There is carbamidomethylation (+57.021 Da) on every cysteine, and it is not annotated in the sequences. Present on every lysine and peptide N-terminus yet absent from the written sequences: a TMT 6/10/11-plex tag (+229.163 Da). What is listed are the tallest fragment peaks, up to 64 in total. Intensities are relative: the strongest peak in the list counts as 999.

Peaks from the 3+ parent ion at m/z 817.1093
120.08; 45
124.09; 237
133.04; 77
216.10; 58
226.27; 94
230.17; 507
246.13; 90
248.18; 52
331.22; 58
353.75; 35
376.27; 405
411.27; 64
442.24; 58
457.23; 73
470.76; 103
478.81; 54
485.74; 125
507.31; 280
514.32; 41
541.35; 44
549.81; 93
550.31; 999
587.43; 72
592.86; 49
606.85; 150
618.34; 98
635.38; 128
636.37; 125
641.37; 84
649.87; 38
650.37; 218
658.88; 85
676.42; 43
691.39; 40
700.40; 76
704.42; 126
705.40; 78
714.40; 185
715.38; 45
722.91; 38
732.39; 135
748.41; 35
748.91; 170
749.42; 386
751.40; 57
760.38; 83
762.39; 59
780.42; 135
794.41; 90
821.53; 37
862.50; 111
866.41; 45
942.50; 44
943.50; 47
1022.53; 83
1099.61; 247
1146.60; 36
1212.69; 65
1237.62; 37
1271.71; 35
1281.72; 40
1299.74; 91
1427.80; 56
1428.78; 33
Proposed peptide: KFSYDLSQCINQMK - almost certain
Modifications: only the fixed ones | Elemental formula: C100[13C]12H180N23[15N]3O30S2 | Share of listed intensity explained: 65% | Bond coverage: 11 of 13 | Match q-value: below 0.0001 | Protein: Golgi membrane protein 1 (GOLM1, Q8NBJ4) | Position in protein: 151-164 | Precursor neutral mass: 2448.306 Da
Peak annotations:
120.08; 45 Imm-F
124.09; 237 ?
133.04; 77 Imm-C(cam)
216.10; 58 int. SQ
226.27; 94 ?
230.17; 507 intact tag
246.13; 90 ?
248.18; 52 ?
331.22; 58 ?
353.75; 35 ?
376.27; 405 y1
411.27; 64 b3++
442.24; 58 ?
457.23; 73 ?
470.76; 103 ?
478.81; 54 ?
485.74; 125 ?
507.31; 280 y2
514.32; 41 ?
541.35; 44 ?
549.81; 93 ?
550.31; 999 b5++
587.43; 72 b1
592.86; 49 ?
606.85; 150 b6++
618.34; 98 y3-NH3
635.38; 128 y3
636.37; 125 ?
641.37; 84 b7-H2O++
649.87; 38 ?
650.37; 218 b7++
658.88; 85 ?
676.42; 43 ?
691.39; 40 ?
700.40; 76 ?
704.42; 126 ?
705.40; 78 b8-H2O++
714.40; 185 b8++
715.38; 45 ?
722.91; 38 ?
732.39; 135 y4-NH3
748.41; 35 ?
748.91; 170 ?
749.42; 386 y4
751.40; 57 ?
760.38; 83 ?
762.39; 59 ?
780.42; 135 ?
794.41; 90 b9++
821.53; 37 b3
862.50; 111 y5
866.41; 45 ?
942.50; 44 ?
943.50; 47 ?
1022.53; 83 y6
1099.61; 247 b5
1146.60; 36 ?
1212.69; 65 b6
1237.62; 37 y8
1271.71; 35 ?
1281.72; 40 b7-H2O
1299.74; 91 b7
1427.80; 56 b8
1428.78; 33 ?

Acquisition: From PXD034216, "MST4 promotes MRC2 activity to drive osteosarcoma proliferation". Species of origin: Homo sapiens. Sample conditions: strain: SaOS-2; material: osteosarcoma cells; tmt mix: MST4 overexpression and empty vector control, three replicates each. Protein digestion was performed with trypsin. Peptides were fragmented with HCD and the spectra were recorded on Orbitrap Fusion.